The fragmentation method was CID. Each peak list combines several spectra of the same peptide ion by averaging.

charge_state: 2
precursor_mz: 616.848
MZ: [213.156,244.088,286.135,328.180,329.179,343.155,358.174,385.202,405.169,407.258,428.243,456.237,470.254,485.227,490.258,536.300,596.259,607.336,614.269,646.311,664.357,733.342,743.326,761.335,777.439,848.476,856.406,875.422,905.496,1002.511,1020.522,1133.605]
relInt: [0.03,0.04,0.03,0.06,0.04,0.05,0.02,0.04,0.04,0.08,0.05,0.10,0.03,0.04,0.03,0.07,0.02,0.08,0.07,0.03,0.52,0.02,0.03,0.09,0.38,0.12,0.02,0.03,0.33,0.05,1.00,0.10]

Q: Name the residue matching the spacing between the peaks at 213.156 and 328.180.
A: The gap is 115.024, which matches aspartate (D), residue mass 115.027.

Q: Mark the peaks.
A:
| m/z | ion |
|---|---|
| 213.156 | b2 |
| 244.088 | internal DGA |
| 286.135 | internal IDG |
| 328.180 | b3 |
| 385.202 | b4 |
| 405.169 | internal GAEF |
| 407.258 | y3 |
| 428.243 | a5 |
| 456.237 | b5 |
| 536.300 | y4 |
| 607.336 | y5 |
| 664.357 | y6 |
| 777.439 | y7 |
| 848.476 | y8 |
| 905.496 | y9 |
| 1002.511 | y10-18 |
| 1020.522 | y10 |
| 1133.605 | y11 |

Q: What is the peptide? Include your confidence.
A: {"VIDGAIGAEFLK": "near certain"}

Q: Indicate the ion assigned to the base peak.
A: The m/z 1020.522 peak is y10, meaning the last 10 residues (DGAIGAEFLK), charge 1+.